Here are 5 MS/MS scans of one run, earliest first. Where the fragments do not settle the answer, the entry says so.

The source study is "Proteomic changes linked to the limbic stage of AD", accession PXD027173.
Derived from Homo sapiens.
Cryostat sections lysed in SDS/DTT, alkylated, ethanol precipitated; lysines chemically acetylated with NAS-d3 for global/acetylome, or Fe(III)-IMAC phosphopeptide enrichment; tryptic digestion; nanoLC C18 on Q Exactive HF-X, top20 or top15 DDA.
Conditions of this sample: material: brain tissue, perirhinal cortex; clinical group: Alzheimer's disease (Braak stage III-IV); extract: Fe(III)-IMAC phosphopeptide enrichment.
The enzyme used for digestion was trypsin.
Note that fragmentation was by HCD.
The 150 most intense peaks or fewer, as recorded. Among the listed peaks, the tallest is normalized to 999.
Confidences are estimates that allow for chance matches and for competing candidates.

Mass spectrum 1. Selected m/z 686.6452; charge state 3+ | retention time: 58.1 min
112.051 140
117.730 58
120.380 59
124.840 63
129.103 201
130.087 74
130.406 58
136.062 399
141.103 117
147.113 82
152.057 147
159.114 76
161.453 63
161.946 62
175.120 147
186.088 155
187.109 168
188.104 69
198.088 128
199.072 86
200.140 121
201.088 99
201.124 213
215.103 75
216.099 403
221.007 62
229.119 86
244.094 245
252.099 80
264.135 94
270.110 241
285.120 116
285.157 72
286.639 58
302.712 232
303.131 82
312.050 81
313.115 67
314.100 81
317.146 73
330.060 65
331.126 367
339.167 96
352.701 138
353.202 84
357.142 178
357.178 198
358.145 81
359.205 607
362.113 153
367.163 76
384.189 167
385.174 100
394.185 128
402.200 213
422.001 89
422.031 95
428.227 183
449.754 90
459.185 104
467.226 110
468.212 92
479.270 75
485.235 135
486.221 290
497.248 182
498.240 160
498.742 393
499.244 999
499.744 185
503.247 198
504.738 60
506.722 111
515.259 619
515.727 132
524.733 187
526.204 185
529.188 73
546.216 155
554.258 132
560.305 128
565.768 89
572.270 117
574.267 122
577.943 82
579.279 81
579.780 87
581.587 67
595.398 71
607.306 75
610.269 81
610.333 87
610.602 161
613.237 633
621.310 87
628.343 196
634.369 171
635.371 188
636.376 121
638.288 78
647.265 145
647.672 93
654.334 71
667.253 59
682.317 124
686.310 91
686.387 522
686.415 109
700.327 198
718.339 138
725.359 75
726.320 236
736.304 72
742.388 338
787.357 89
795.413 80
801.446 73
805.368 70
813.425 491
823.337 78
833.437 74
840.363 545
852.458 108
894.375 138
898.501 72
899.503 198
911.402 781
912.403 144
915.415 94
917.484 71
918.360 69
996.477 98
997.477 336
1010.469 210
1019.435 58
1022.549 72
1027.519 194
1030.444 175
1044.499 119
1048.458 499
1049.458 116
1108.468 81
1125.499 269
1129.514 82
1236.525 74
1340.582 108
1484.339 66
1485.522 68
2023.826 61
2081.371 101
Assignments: y8 911.402, y5 613.237, y5-98 515.259, y3 359.205, y7 840.363, b10 1048.458, y8-98 813.425, b2 216.099, internal-SQD 331.126, y7-98 742.388, b5-17 486.221, y10 1125.499, internal-QD 244.094, y6 726.320, b4 402.200, internal-VT 201.124, y9 1010.469, b7-18 700.327, b5 503.247, y6-98 628.343, y10-98 1027.519, y4 526.204, y4-98 428.227, b10-18 1030.444, internal-SV 187.109, b4-18 384.189, internal-AN 186.088, y1 175.120, y8+i 912.403, y8-17 894.375, b7 718.339, b5-18 485.235, b2-18 198.088, b6-18 572.270, b3-18 285.120, b10+i 1049.458, y12 1340.582, internal-QSQD 459.185, b4-17 385.174, b9-18 915.415, b8-18 787.357, b2-17 199.072, b11-18 1129.514, b3 303.131, y10-17 1108.468, y7-17 823.337, internal-SV-28 159.114, internal-DV 215.103, y11-17 1236.525, internal-TSQ 317.146, internal-VAN 285.157, b8 805.368, a2 188.104, internal-SQD-18 313.115
ID: QSSVTSQSQDVANLSS[+79.9663]PSR (99%)

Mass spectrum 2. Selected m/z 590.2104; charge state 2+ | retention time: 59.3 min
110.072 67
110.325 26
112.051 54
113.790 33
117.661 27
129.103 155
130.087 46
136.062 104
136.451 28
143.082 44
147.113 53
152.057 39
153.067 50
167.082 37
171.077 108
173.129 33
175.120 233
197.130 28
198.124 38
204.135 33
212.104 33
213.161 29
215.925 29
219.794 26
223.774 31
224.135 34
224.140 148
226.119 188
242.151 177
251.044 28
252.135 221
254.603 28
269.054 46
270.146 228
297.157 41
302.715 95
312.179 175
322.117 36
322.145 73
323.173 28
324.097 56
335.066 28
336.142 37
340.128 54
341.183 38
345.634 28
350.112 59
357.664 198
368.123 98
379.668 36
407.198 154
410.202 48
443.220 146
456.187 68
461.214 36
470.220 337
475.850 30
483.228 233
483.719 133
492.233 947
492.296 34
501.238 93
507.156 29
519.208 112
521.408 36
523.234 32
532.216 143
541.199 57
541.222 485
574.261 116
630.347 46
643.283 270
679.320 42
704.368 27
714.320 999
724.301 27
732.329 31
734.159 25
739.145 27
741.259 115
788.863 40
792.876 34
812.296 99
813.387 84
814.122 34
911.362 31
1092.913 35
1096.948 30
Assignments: y6-98 714.320, precursor-98^2 541.222, y5-98 643.283, y1 175.120, b3-98 270.146, y6-98^2 357.664, y2 312.179, y7-98^2 407.198, y3 443.220, y4 574.261, y5 741.259, b2-98 171.077, y6 812.296, b3 368.123, y7-98 813.387, y5-98^2 322.145, y7^2 456.187, imm. H 110.072, b3-18 350.112, a3 340.128, b2 269.054, b4-98 341.183, y7 911.362, b2-18 251.044
ID: S[+79.9663]TVAS[+79.9663]MMHR (75%); ST[+79.9663]VAS[+79.9663]MMHR (20%)
Same sequence; the site is what is uncertain.

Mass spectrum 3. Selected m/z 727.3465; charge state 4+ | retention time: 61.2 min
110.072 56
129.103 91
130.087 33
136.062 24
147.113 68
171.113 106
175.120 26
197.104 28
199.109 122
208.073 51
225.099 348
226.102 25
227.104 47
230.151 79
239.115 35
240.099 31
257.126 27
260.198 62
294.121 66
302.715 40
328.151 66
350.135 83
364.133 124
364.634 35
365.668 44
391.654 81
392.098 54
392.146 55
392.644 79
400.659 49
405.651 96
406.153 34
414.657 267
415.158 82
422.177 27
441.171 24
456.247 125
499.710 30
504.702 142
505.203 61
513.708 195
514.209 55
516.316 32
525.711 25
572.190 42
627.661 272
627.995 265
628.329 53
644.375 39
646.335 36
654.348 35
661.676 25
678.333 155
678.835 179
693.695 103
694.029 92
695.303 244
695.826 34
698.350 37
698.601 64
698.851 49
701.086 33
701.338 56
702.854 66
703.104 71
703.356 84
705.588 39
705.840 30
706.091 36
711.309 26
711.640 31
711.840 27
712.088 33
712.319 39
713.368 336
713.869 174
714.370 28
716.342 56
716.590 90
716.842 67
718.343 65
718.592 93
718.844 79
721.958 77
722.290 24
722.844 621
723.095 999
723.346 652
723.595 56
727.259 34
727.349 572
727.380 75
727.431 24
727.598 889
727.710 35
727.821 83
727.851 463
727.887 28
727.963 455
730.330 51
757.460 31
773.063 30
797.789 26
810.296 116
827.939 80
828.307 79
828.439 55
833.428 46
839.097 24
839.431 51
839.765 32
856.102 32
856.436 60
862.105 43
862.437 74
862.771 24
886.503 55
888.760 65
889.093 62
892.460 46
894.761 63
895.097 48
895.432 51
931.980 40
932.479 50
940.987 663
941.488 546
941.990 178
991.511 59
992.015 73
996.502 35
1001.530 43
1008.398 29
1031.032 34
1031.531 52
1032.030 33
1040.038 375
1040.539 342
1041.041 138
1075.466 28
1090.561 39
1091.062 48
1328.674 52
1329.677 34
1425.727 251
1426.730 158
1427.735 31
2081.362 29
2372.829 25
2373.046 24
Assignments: precursor-17^4 723.095, precursor^4+i 727.598, y16^2 940.987, precursor-17^4+i 723.346, precursor-18^4 722.844, precursor^4 727.349, y16^2+i 941.488, precursor^4+2i 727.851, y18^2 1040.038, b2 225.099, y18^2+i 1040.539, y12^2 713.368, y16^3 627.661, b7^2 414.657, y16^3+i 627.995, y12 1425.727, b9^2 513.708, y16^2+2i 941.990, y12^2+i 713.869, y12+i 1426.730, b9-18^2 504.702, y18^2+2i 1041.041, internal-PETK 456.247, b6^2 364.133, internal-PT 199.109, b7-18 810.296, internal-PT-28 171.113, y18^3 693.695, b7-18^2 405.651, y18^3+i 694.029, y1-18 129.103, precursor-98^4+2i 703.356, b7^2+i 415.158, y14^2 827.939, b7 828.307, internal-TK 230.151, y17^2+i 992.015, precursor-98^4+i 703.104, y1 147.113, precursor-98^4 702.854, b3-98 294.121, internal-TPE 328.151, y23^3 894.761, y2 260.198, b9-18^2+i 505.203, y17^2 991.511, imm. H 110.072, precursor-17^4+2i 723.595, b9^2+i 514.209, y7 886.503, y14^2+i 828.439, b3 392.098, y16^3+2i 628.329, y18-17^2 1031.531, y11 1328.674, y22^3+i 839.431, y23^3+2i 895.432, b7-98 730.330, y16-17^2 932.479, y23^3+i 895.097, y19^2+i 1091.062, internal-PE 227.104, y15^2 892.460, b7-98^2 365.668, y8 1001.530, b5-18 572.190, y16-18^2 931.980, y5 644.375, y24^4 705.588, y19^2 1090.561, y24^4+2i 706.091, internal-TH 239.115, internal-PTPETK 654.348, b6^2+i 364.634, b7-18^2+i 406.153, y18-18^2 1031.032, y11+i 1329.677, y1-17 130.087, y18-17^2+i 1032.030, y22^3+2i 839.765, y4 516.316, y12+2i 1427.735, y6 757.460, y24^4+i 705.840, y20^3 773.063, b9-18 1008.398, y12^2+2i 714.370, b19^2 1075.466, a2 197.104, internal-QQ 257.126, b2+i 226.102, y22^3 839.097, b21-18 2373.046
ID: SHS[+79.9663]PTHTPTPETKPPTEDELQQQIK (99%)

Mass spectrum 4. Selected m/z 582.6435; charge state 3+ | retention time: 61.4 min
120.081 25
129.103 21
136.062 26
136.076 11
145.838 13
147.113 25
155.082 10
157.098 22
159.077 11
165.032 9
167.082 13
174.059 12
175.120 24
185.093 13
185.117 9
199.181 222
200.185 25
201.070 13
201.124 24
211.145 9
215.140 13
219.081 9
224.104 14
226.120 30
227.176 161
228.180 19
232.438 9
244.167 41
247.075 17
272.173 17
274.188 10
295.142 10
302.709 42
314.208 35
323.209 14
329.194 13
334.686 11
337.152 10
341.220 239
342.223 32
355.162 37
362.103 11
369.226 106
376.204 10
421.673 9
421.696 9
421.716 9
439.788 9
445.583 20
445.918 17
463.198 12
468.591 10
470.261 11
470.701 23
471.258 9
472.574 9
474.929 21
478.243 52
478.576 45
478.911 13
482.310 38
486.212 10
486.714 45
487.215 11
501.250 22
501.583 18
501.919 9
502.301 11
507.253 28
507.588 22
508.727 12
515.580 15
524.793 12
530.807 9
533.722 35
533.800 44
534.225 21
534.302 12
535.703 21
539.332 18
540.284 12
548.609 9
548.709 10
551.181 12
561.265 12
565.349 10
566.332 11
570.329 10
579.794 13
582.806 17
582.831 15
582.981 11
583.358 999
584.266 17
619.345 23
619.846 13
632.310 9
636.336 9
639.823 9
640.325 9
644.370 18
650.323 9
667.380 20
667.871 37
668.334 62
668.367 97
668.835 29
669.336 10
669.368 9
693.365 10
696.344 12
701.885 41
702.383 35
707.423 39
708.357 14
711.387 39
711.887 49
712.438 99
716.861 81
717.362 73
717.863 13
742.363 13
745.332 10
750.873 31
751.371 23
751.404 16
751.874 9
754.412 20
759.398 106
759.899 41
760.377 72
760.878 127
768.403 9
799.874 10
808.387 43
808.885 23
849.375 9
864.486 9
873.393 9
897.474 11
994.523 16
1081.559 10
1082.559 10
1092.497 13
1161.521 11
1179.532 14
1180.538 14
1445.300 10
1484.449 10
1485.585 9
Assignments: y3 341.220, a2 199.181, b2 227.176, y14^2+i 760.878, y6 668.367, y13^2 716.861, y13^2+i 717.362, y14^2 760.377, y12^2 668.334, y13^3 478.243, y14-98^2+i 711.887, y13^3+i 478.576, y2 244.167, y14-98^2 711.387, y13-98^2 667.871, b3 314.208, y3+i 342.223, y12^2+i 668.835, y14^3 507.253, y1 147.113, a2+i 200.185, internal-LS 201.124, y12-98^2 619.345, y14^3+i 507.588, internal-SP-28 157.098, y1-18 129.103, b2+i 228.180, y7-98 751.404, y3-18 323.209, y13^2+2i 717.863, b11-17^2 579.794, y13^3+2i 478.911, y12-98^2+i 619.846, internal-SP 185.093, internal-SP-18 167.082, y6^2 334.686, y4 470.261, internal-GT 159.077, y7-98^2 376.204, internal-PG 155.082, y12^2+2i 669.336, y8-98 864.486, y11^2 639.823, internal-PGTSK 471.258, y6+i 669.368, y7 849.375, y11^2+i 640.325
ID: LLSPGTSKIT[+79.9663]PTEPPK (95%)

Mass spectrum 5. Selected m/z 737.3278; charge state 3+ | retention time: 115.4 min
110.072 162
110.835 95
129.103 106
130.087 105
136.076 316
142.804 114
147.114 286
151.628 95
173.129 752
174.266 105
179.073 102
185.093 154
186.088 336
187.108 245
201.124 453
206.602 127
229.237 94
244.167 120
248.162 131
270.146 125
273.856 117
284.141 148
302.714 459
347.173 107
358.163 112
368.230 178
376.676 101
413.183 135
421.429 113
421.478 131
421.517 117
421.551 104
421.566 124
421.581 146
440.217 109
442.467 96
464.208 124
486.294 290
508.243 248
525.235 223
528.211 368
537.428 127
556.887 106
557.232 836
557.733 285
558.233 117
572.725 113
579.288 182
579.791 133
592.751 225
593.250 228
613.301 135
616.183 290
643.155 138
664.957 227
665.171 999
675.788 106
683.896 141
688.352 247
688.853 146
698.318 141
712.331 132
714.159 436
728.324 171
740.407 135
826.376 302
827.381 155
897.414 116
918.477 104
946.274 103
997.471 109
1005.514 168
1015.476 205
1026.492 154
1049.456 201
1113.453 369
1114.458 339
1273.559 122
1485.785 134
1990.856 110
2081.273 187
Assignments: y9^2 557.232, a2 173.129, b2 201.124, y9 1113.453, internal-PWED 528.211, y9+i 1114.458, y4 486.294, y1 147.114, y9^2+i 557.733, y9-98^2 508.243, y6 688.352, y10^2+i 593.250, y10^2 592.751, y9-64^2 525.235, y9-98 1015.476, y9-64 1049.456, b6 728.324, b9 1026.492, internal-PWEDLG 698.318, internal-PWE 413.183, b5 613.301, y9^2+2i 558.233, internal-EDL 358.163, y1-18 129.103, y1-17 130.087
ID: LSPWEDLGQAPT[+79.9663]M[+15.9949]DSPLEK (65%); LSPWEDLGQAPTM[+15.9949]DS[+79.9663]PLEK (20%)
Same sequence; the site is what is uncertain.